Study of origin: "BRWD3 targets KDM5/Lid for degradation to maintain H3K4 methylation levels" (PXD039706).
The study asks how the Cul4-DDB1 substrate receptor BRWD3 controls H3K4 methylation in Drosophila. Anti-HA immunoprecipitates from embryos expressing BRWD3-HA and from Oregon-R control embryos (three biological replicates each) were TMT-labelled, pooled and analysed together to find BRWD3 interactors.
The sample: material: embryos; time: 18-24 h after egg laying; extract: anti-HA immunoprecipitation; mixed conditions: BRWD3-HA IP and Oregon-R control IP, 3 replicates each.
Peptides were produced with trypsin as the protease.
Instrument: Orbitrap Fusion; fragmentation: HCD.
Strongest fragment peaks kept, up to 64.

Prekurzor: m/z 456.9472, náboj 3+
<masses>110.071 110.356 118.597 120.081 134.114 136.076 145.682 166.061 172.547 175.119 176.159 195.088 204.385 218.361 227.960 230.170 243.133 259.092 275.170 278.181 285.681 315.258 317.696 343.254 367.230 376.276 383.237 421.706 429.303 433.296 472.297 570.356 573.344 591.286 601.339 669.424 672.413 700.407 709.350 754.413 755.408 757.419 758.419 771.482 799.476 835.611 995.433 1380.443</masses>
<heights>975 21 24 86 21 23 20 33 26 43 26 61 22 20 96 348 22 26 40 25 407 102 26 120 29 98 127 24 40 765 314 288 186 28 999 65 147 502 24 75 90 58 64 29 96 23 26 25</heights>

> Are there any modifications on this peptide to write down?
Yes. Modification list: a TMT 6/10/11-plex tag on the N-terminus and a TMT 6/10/11-plex tag on K8.

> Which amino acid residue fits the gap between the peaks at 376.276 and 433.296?
The spacing of 57.020 matches glycine (G), whose residue mass is 57.021.

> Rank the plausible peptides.
[+229.1629]-IEEVVHGK[+229.1629], near certain

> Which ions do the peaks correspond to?
- imm(H), 110.071
- int HG, 195.088
- whole tag, 230.170
- int EE, 259.092
- y_3++, 285.681
- a_1, 315.258
- b_1, 343.254
- y_1, 376.276
- y_2, 433.296
- b_2, 472.297
- y_3, 570.356
- a_3, 573.344
- b_3, 601.339
- y_4, 669.424
- a_4, 672.413
- b_4, 700.407
- a_5, 771.482
- b_5, 799.476

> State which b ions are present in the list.
b1, b2, b3, b4 and b5.

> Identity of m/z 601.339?
The peak at m/z 601.339 comes from b_3, that is, the first 3 residues (IEE), charge 1+.